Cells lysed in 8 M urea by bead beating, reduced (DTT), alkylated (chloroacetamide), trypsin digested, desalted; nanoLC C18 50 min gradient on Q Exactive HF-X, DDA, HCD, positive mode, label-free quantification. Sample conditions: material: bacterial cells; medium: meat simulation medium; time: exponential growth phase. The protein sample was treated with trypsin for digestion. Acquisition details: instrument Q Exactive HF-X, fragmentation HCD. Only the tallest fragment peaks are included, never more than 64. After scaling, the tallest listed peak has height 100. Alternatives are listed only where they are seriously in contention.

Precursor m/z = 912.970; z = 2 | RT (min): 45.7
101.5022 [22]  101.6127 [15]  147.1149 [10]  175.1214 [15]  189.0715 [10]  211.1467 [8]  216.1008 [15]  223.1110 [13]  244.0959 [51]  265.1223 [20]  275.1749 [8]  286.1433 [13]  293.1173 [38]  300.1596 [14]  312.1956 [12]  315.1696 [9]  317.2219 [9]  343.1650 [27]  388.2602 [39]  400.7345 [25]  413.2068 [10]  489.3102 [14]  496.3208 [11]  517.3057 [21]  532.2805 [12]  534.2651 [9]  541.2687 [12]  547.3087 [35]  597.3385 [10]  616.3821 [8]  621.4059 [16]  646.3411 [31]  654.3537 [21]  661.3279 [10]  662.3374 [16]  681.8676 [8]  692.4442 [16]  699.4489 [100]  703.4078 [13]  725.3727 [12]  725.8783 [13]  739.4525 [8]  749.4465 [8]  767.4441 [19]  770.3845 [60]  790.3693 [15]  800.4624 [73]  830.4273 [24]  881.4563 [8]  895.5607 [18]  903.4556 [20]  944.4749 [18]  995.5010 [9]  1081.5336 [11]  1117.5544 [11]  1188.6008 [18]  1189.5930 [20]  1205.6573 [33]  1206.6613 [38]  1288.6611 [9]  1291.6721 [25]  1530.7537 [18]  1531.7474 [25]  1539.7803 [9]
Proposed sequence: LADYAPLHNPAN[Deamidated]AMGIR
How sure: 99%
Modifications: deamidation on N12 | Calculated mass: 1823.8989 Da | Share of listed intensity explained: 19% | Bond coverage: 9 of 16 | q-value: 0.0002 | Neutral mass: 1823.925 Da | Order not fixed by the main ion series: L1-D3, P6-L7, P10-A11, A13-I16
Assignments:
y1 175.1214
b3 300.1596
b5 534.2651
y10 2+ 541.2687
y5 547.3087
y12 2+ 646.3411
y6 662.3374
y13 2+ 681.8676
y8 830.4273
b8 881.4563
y9 944.4749
b9 995.5010
y10 1081.5336
y12 1291.6721